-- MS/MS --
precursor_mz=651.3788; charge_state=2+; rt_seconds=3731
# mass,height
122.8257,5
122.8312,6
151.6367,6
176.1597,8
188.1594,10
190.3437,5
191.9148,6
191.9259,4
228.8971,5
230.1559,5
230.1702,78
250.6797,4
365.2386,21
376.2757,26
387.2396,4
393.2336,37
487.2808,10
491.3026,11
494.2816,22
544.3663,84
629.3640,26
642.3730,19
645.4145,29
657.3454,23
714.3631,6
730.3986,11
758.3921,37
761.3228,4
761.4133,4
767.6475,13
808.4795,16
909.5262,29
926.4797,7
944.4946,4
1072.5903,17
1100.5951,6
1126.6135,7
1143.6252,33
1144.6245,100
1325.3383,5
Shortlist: {"(+229.16)-YTYTPAK(+229.16)": 0.99}
Modifications: a TMT 6/10/11-plex tag on the N-terminus and a TMT 6/10/11-plex tag on K7; Precursor mass error: -0.2 ppm; Explained intensity: 58%; Cleavages seen: 5 of 6; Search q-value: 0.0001; Stretches of unproven order: P5-A6
Fragment annotation: 230.1702 -> whole tag; 365.2386 -> a1; 376.2757 -> y1; 393.2336 -> b1; 494.2816 -> b2; 544.3663 -> y3; 642.3730 -> precursor-H2O^2+; 645.4145 -> y4; 657.3454 -> b3; 730.3986 -> a4; 758.3921 -> b4; 808.4795 -> y5; 909.5262 -> y6; 926.4797 -> b6

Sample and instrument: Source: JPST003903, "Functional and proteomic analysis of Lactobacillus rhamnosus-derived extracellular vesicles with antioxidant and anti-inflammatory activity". The sample was obtained from Lacticaseibacillus rhamnosus. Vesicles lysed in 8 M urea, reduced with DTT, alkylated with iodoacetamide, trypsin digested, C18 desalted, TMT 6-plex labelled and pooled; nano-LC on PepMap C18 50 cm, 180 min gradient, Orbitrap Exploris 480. Conditions of this sample: strain: BS-Pro-8 (KCTC 15876BP); material: bacterial vesicles (extracellular vesicles and cell-derived vesicles, pooled); method: TMT 6-plex, nano-LC C18, Orbitrap Exploris 480; tmt channels: extracellular vesicles and cell-derived vesicles. Proteolytic enzyme: trypsin. Fragmentation by HCD.